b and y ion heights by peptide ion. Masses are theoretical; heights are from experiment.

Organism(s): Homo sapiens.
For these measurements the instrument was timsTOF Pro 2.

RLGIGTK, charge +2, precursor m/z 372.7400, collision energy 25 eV
327.214 53% "b3" / 440.298 100% "b4" / 497.319 34% "b5" /
588.372 27% "y6" / 598.367 13% "b6"

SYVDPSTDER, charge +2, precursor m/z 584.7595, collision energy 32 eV
251.103 26% "b2" / 304.162 57% "y2" / 350.171 43% "b3" /
419.188 22% "y3" / 465.198 28% "b4" / 520.236 5% "y4" /
562.251 26% "b5" / 607.268 32% "y5" / 704.321 100% "y6" /
819.348 14% "y7" / 918.416 33% "y8"

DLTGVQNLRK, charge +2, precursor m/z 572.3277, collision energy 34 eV
303.214 32% "y2" / 416.298 90% "y3" / 530.341 88% "y4" /
658.399 100% "y5" / 757.468 58% "y6" / 814.489 72% "y7" /
915.537 48% "y8"

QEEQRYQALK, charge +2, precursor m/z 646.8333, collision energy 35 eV
260.197 81% "y2" / 331.234 100% "y3" / 387.151 27% "b3" /
459.293 23% "y4" / 834.374 13% "b6" / 962.433 11% "b7" /
1033.470 31% "b8" / 1146.554 35% "b9"

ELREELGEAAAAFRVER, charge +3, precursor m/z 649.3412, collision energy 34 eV
399.235 23% "b3" / 403.230 29% "y3" / 414.217 76% "b7(2+)" /
424.741 23% "y7(2+)" / 478.738 31% "b8(2+)" / 495.778 38% "y9(2+)" /
560.299 100% "y10(2+)" / 585.293 11% "b11(2+)" / 588.810 60% "y11(2+)" /
645.352 51% "y12(2+)" / 709.873 71% "y13(2+)" / 770.404 12% "b6" /
774.394 31% "y14(2+)" / 886.452 51% "b16(2+)" / 956.468 29% "b8" /
1027.505 29% "b9" / 1098.543 70% "b10" / 1169.580 62% "b11"

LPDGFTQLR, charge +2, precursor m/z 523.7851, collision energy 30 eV
288.203 37% "y2" / 416.262 27% "y3" / 517.309 34% "y4" /
664.378 30% "y5" / 721.399 100% "y6" / 836.426 41% "y7" /
933.479 38% "y8"